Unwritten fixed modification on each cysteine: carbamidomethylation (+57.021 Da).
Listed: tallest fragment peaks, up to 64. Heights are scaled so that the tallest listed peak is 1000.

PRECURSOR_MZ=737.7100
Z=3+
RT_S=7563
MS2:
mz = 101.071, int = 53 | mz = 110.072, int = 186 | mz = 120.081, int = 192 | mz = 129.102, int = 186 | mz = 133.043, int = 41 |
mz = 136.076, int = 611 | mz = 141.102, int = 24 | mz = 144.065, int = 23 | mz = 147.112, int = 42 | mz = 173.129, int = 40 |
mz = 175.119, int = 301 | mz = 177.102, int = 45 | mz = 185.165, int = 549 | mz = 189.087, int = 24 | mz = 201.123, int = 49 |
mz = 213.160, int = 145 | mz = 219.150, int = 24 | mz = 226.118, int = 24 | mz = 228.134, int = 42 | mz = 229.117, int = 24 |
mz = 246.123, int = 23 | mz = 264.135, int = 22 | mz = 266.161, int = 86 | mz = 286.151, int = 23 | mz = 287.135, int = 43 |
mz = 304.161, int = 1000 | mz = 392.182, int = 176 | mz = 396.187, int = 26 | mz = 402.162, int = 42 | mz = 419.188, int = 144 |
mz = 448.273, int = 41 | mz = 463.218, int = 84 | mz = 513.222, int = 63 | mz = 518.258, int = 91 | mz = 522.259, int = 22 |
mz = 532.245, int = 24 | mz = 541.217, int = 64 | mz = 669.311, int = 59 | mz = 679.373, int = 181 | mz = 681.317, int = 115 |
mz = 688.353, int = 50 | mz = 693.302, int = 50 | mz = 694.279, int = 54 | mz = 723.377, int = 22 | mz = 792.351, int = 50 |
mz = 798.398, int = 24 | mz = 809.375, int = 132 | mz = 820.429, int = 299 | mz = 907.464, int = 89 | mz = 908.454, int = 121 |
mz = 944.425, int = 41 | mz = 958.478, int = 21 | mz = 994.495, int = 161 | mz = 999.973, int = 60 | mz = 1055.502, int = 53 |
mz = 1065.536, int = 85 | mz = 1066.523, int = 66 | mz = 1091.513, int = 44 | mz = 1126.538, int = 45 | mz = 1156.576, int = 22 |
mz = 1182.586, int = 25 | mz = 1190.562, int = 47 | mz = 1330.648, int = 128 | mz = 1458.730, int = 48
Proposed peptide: IVGCSVHKGFAFVQYVN[Deamidated]ER
Estimated probability: 0.90
Other candidates: -
Calculated monoisotopic mass: 2210.0943 Da; Precursor mass error: +6.3 ppm; Explained intensity: 65%; Cleavages seen: 13 of 18; From protein: Heterogeneous nuclear ribonucleoproteins C1/C2 (HNRNPC, P07910); Location: 43-61; Taxon: Homo sapiens; Precursor neutral mass: 2210.108 Da
Peak assignments: 101.071 -> imm(Q), 110.072 -> imm(H), 120.081 -> imm(F), 133.043 -> imm(C(cam)), 136.076 -> imm(Y), 175.119 -> y1, 185.165 -> a2, 213.160 -> b2, 228.134 -> internal VQ, 266.161 -> internal HK, 286.151 -> y2-H2O, 287.135 -> y2-NH3, 304.161 -> y2, 396.187 -> y6-H2O^2+, 402.162 -> y3-NH3, 419.188 -> y3, 518.258 -> y4, 681.317 -> y5, 792.351 -> y6-NH3, 798.398 -> y13^2+, 809.375 -> y6, 908.454 -> y7, 999.973 -> y17^2+, 1055.502 -> y8, 1126.538 -> y9, 1156.576 -> b11, 1330.648 -> y11, 1458.730 -> y12

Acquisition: organism=Homo sapiens. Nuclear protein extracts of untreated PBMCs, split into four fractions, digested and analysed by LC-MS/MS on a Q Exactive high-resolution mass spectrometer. Recorded for this sample: material: peripheral blood mononuclear cells; treatment: untreated control; extract: nuclear proteins; method: Q Exactive LC-MS/MS. The digest was prepared with trypsin. The method of fragmentation was HCD.